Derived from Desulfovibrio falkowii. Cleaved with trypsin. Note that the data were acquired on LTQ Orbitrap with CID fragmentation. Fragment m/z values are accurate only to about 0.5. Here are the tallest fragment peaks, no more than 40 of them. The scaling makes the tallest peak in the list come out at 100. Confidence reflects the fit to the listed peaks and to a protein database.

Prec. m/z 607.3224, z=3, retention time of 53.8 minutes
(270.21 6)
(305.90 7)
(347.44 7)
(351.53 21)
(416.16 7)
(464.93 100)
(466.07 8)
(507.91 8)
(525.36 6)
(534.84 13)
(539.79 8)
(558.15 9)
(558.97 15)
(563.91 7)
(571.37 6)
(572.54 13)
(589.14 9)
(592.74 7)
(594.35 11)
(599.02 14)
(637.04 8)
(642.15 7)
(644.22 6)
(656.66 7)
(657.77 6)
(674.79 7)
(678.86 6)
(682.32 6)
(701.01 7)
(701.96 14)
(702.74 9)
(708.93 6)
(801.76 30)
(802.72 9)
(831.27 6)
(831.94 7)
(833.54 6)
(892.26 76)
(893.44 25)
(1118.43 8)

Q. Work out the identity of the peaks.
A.
351.53	y(6)^2+
831.27	y(7)
464.93	y(8)^2+
572.54	y(10)^2+
637.04	y(11)^2+
801.76	y(14)^2+
534.84	y(14)^3+
305.90	b(3)
892.26	b(8)
1118.43	b(10)
270.21	y(2)-H2O
893.44	b(8) isotope

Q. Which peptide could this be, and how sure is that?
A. FASLEKTDPEASKQLR
Probability correct: 99%

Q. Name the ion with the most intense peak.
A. The signal at m/z 464.93 corresponds to y(8)^2+, namely the last 8 residues (PEASKQLR), charge 2+.

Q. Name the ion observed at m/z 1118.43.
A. The ion b(10) accounts for m/z 1118.43: the first 10 residues (FASLEKTDPE), charge 1+.

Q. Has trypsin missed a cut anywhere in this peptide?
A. The count is 2, after K6 and K13.

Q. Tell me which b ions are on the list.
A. b3, b8 and b10.